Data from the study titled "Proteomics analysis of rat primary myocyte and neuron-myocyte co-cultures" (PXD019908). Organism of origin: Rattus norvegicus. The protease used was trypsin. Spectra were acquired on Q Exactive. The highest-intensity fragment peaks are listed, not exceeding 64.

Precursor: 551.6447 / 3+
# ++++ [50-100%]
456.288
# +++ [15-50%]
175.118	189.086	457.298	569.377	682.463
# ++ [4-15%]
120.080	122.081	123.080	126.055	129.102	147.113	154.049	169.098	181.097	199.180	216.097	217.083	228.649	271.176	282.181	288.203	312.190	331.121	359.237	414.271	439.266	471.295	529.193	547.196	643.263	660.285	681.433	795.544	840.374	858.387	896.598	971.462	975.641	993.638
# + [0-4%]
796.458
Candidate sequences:
1. SENTDIPTLLIPAIR (near certain)
Modified residues: none
Monoisotopic mass: 1651.9145 Da
Precursor error: -1.3 ppm
Matched intensity: 77%
Bonds covered: 12 of 14
Protein: Heparan sulfate proteoglycan 2 (Hspg2, F1LTJ5)
Taxon: Rattus norvegicus
Peak labels:
| m/z | ion |
|---|---|
| 456.288 | y4 |
| 682.463 | y6 |
| 569.377 | y5 |
| 175.118 | y1 |
| 189.086 | a2 |
| 217.083 | b2 |
| 660.285 | b6 |
| 439.266 | y4-NH3 |
| 216.097 | int NT |
| 331.121 | b3 |
| 169.098 | int PA |
| 547.196 | b5 |
| 228.649 | y4^2 |
| 795.544 | y7 |
| 529.193 | b5-H2O |
| 993.638 | y9 |
| 896.598 | y8 |
| 359.237 | y3 |
| 271.176 | y2-NH3 |
| 312.190 | int IPT |
| 975.641 | y9-H2O |
| 858.387 | b8 |
| 643.263 | b6-NH3 |
| 971.462 | b9 |
| 288.203 | y2 |
| 282.181 | int IPA |
| 840.374 | b8-H2O |